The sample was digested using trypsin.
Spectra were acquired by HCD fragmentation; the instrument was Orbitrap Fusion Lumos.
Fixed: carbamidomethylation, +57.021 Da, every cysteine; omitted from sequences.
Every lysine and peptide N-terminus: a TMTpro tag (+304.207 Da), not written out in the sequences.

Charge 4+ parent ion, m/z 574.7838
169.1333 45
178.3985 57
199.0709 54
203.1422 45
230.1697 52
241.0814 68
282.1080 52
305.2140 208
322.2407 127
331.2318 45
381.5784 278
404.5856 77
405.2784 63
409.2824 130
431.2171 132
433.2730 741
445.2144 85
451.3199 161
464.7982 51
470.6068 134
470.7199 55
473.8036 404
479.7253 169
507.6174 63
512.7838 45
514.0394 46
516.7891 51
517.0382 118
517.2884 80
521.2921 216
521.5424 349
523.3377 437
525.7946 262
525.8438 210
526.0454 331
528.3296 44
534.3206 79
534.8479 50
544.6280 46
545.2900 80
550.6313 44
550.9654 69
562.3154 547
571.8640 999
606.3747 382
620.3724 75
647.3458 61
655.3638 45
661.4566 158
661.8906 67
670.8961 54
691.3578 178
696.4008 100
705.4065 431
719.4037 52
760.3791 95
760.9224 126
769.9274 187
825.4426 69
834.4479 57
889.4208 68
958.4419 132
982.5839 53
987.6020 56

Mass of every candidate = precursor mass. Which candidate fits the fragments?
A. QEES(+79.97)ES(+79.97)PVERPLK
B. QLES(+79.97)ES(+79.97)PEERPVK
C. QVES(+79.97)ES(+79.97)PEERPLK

Answer: A
Match counts for b and y ions: 12 for A, 2 for B and 6 for C.

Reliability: confident, 99%
Ion assignments: 451.32 = y1 | 661.46 = y3 | 331.23 = y3++ | 409.28 = y4++ | 473.80 = y5++ | 523.34 = y6++ | 571.86 = y7++ | 381.58 = y7+++ | 655.36 = y8++ | 433.27 = b1 | 562.32 = b2 | 691.36 = b3 | 464.80 = y5-H2O++ | 606.37 = y8-H3PO4++ | 670.90 = y9-H3PO4++ | 545.29 = b2-NH3 | 760.38 = b4-H3PO4 | 889.42 = b5-H3PO4 | 405.28 = a1 | 534.32 = a2 | 305.21 = cleaved tag